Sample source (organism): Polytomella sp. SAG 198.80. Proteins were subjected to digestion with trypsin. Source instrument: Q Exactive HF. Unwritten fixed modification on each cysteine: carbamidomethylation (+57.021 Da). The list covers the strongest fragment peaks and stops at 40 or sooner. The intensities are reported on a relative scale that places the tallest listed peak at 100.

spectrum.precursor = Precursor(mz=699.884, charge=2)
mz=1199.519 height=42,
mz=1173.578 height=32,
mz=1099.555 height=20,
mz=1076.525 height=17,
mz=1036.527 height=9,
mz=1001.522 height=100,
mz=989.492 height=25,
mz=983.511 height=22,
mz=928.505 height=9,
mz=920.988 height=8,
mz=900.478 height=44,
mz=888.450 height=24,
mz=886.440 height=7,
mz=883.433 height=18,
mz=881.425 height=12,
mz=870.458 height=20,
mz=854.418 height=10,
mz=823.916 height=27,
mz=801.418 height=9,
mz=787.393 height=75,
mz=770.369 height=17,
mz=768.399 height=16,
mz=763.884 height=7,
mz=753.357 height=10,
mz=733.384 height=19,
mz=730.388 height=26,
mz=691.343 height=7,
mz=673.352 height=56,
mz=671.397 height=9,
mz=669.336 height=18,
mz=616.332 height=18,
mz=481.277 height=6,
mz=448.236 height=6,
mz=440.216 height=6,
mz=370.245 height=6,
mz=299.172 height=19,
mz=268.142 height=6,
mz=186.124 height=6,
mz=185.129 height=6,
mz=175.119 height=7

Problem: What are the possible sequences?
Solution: LANVTINGPADVSK (confidence 99%)

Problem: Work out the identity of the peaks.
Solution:
- 1001.522: y10
- 787.393: y8
- 673.352: y7
- 900.478: y9
- 983.511: y10-H2O
- 299.172: b3
- 616.332: y6
- 770.369: y8-NH3
- 448.236: y4
- 185.129: b2
- 481.277: b5-H2O

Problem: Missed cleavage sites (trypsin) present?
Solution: There are none.

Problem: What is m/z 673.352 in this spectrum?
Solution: The peak at m/z 673.352 belongs to y7, i.e. the last 7 residues (GPADVSK), charge 1+.

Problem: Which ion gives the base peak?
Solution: For m/z 1001.522, the assignment is y10: the last 10 residues (TINGPADVSK), charge 1+.

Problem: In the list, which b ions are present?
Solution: b2 and b3.